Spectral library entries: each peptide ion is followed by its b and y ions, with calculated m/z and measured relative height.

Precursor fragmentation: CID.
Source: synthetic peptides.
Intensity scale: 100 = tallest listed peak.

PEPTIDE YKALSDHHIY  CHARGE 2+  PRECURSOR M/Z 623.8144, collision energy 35
1. 292.1656, 10 b2
2. 295.1652, 3 y2
3. 363.2027, 4 b3
4. 386.1747, 3 y6(2+)
5. 432.2242, 6 y3
6. 442.7167, 8 y7(2+)
7. 476.2867, 18 b4
8. 478.2352, 2 y8(2+)
9. 533.2775, 100 b9(2+)
10. 542.2827, 13 y9(2+)
11. 563.3188, 3 b5
12. 569.2831, 20 y4
13. 678.3457, 19 b6
14. 684.3100, 2 y5
15. 771.3420, 14 y6
16. 815.4046, 6 b7
17. 884.4261, 11 y7
18. 952.4636, 12 b8
19. 955.4632, 39 y8
20. 1065.5476, 2 b9

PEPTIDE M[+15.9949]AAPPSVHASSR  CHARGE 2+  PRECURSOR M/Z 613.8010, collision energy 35
1. 219.0798, 19 b2
2. 262.1510, 3 y2
3. 290.1169, 18 b3
4. 349.1830, 2 y3
5. 420.2201, 4 y4
6. 469.2462, 61 y9(2+)
7. 504.7647, 20 y10(2+)
8. 540.2833, 1 y11(2+)
9. 557.2791, 8 y5
10. 571.2545, 2 b6
11. 656.3475, 2 y6
12. 670.3229, 4 b7
13. 743.3795, 2 y7
14. 807.3818, 4 b8
15. 840.4323, 7 y8
16. 878.4189, 2 b9
17. 937.4850, 100 y9
18. 1008.5221, 4 y10
19. 1079.5592, 1 y11

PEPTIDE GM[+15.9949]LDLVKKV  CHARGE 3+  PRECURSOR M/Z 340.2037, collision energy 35
1. 123.5942, 10 y2(2+)
2. 187.6417, 10 y3(2+)
3. 205.0641, 9 b2
4. 293.7180, 14 y5(2+)
5. 318.1482, 3 b3
6. 351.2314, 6 y6(2+)
7. 407.7735, 100 y7(2+)
8. 433.1751, 1 b4
9. 481.2912, 3 y8(2+)

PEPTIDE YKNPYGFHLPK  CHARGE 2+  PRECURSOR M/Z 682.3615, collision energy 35
1. 244.1656, 12 y2
2. 292.1656, 32 b2
3. 357.2496, 6 y3
4. 406.2085, 34 b3
5. 431.2345, 1 y7(2+)
6. 479.7609, 2 y8(2+)
7. 494.3085, 4 y4
8. 503.2613, 1 b4
9. 536.7823, 17 y9(2+)
10. 560.7823, 2 b9(2+)
11. 600.8298, 9 y10(2+)
12. 609.3087, 3 b10(2+)
13. 641.3770, 5 y5
14. 666.3246, 3 b5
15. 698.3984, 8 y6
16. 723.3461, 1 b6
17. 861.4617, 5 y7
18. 870.4145, 4 b7
19. 958.5145, 100 y8
20. 1007.4734, 8 b8
21. 1072.5575, 73 y9
22. 1120.5575, 36 b9
23. 1217.6102, 2 b10

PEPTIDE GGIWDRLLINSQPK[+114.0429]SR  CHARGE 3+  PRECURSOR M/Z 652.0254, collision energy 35
1. 228.1343, 2 b3
2. 262.1510, 2 y2
3. 301.1745, 14 y4(2+)
4. 399.7165, 3 b7(2+)
5. 408.7198, 3 y6(2+)
6. 414.2136, 1 b4
7. 456.2585, 9 b8(2+)
8. 465.7412, 6 y7(2+)
9. 504.2889, 6 y3
10. 512.8005, 10 b9(2+)
11. 522.2833, 7 y8(2+)
12. 529.2405, 1 b5
13. 569.8220, 8 b10(2+)
14. 578.8253, 2 y9(2+)
15. 601.3416, 100 y4
16. 613.3380, 14 b11(2+)
17. 635.3673, 3 y10(2+)
18. 677.3673, 12 b12(2+)
19. 685.3416, 3 b6
20. 713.4178, 2 y11(2+)
21. 725.8937, 2 b13(2+)
22. 729.4002, 10 y5
23. 770.9313, 7 y12(2+)
24. 798.4257, 7 b7
25. 816.4323, 11 y6
26. 846.9626, 4 b14(2+)
27. 863.9710, 11 y13(2+)
28. 890.4786, 2 b15(2+)
29. 911.5098, 24 b8
30. 920.5131, 2 y14(2+)
31. 930.4752, 13 y7
32. 1024.5939, 17 b9
33. 1043.5592, 4 y8
34. 1138.6367, 4 b10
35. 1225.6688, 2 b11
36. 1353.7274, 4 b12

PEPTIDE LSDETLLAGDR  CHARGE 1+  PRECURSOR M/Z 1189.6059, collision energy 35
1. 418.2045, 2 y4
2. 531.2885, 3 y5
3. 546.2406, 2 b5
4. 644.3726, 3 y6
5. 659.3246, 3 b6
6. 745.4203, 27 y7
7. 772.4087, 1 b7
8. 843.4458, 3 b8
9. 874.4629, 100 y8
10. 989.4898, 12 y9
11. 1015.4942, 3 b10
12. 1076.5219, 3 y10

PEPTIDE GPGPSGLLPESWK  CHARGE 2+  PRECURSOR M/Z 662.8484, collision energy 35
1. 309.1557, 1 b4
2. 333.1921, 5 y2
3. 396.1878, 4 b5
4. 420.2242, 13 y3
5. 453.2092, 4 b6
6. 549.2667, 4 y4
7. 557.3006, 31 y10(2+)
8. 566.2933, 9 b7
9. 585.8113, 21 y11(2+)
10. 634.3377, 33 y12(2+)
11. 646.3195, 100 y5
12. 679.3774, 24 b8
13. 759.4036, 39 y6
14. 776.4301, 1 b9
15. 872.4876, 13 y7
16. 905.4727, 11 b10
17. 929.5091, 27 y8
18. 992.5048, 6 b11
19. 1016.5411, 8 y9
20. 1113.5939, 10 y10
21. 1170.6154, 21 y11
22. 1178.5841, 7 b12

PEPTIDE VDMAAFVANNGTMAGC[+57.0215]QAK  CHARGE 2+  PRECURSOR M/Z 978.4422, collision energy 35
1. 346.2085, 5 y3
2. 417.1802, 4 b4
3. 488.2173, 8 b5
4. 506.2391, 8 y4
5. 519.2288, 2 y10(2+)
6. 563.2606, 56 y5
7. 611.7688, 1 y12(2+)
8. 634.2977, 46 y6
9. 635.2858, 40 b6
10. 734.3542, 39 b7
11. 765.3382, 29 y7
12. 770.3558, 5 y15(2+)
13. 805.3913, 37 b8
14. 866.3859, 13 y8
15. 871.3946, 8 y17(2+)
16. 919.4342, 16 b9
17. 923.4073, 44 y9
18. 1033.4772, 20 b10
19. 1037.4503, 28 y10
20. 1090.4987, 9 b11
21. 1151.4932, 55 y11
22. 1191.5463, 14 b12
23. 1222.5303, 100 y12
24. 1321.5988, 43 y13
25. 1322.5868, 38 b13
26. 1393.6239, 29 b14
27. 1450.6454, 9 b15
28. 1468.6671, 23 y14
29. 1539.7042, 6 y15
30. 1610.7413, 7 y16
31. 1738.7346, 7 b17
32. 1809.7717, 8 b18

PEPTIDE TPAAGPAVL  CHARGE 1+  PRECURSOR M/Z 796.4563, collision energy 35
1. 341.1819, 2 b4
2. 398.2034, 5 b5
3. 399.2602, 10 y4
4. 456.2816, 9 y5
5. 527.3188, 14 y6
6. 566.2933, 12 b7
7. 598.3559, 7 y7
8. 665.3617, 100 b8
9. 695.4086, 3 y8

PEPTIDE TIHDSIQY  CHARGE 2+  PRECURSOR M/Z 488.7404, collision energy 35
1. 182.0812, 40 y1
2. 310.1397, 10 y2
3. 352.1979, 2 b3
4. 381.6745, 2 y6(2+)
5. 398.2034, 27 b7(2+)
6. 423.2238, 2 y3
7. 438.2165, 2 y7(2+)
8. 467.2249, 8 b4
9. 554.2569, 2 b5
10. 625.2828, 1 y5
11. 667.3409, 22 b6
12. 795.3995, 100 b7

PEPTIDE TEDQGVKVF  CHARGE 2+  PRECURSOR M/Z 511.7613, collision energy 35
1. 166.0863, 35 y1
2. 231.0975, 39 b2
3. 265.1547, 31 y2
4. 346.1245, 21 b3
5. 379.6876, 3 b7(2+)
6. 393.2496, 98 y3
7. 396.7162, 6 y7(2+)
8. 429.2218, 38 b8(2+)
9. 461.2375, 2 y8(2+)
10. 474.1831, 14 b4
11. 492.3181, 8 y4
12. 531.2045, 4 b5
13. 549.3395, 33 y5
14. 630.2729, 63 b6
15. 677.3981, 16 y6
16. 758.3679, 40 b7
17. 792.4250, 100 y7
18. 857.4363, 100 b8
19. 921.4677, 2 y8

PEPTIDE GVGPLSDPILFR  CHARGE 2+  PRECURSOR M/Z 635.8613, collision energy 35
1. 322.1874, 5 y2
2. 424.2554, 6 b5
3. 435.2714, 4 y3
4. 511.2875, 7 b6
5. 529.3057, 38 y9(2+)
6. 548.3555, 4 y4
7. 557.8164, 100 y10(2+)
8. 607.3506, 2 y11(2+)
9. 626.3144, 29 b7
10. 645.4083, 27 y5
11. 760.4352, 20 y6
12. 836.4512, 2 b9
13. 847.4672, 21 y7
14. 949.5353, 4 b10
15. 960.5513, 3 y8
16. 1057.6040, 2 y9
17. 1096.6038, 2 b11
18. 1114.6255, 4 y10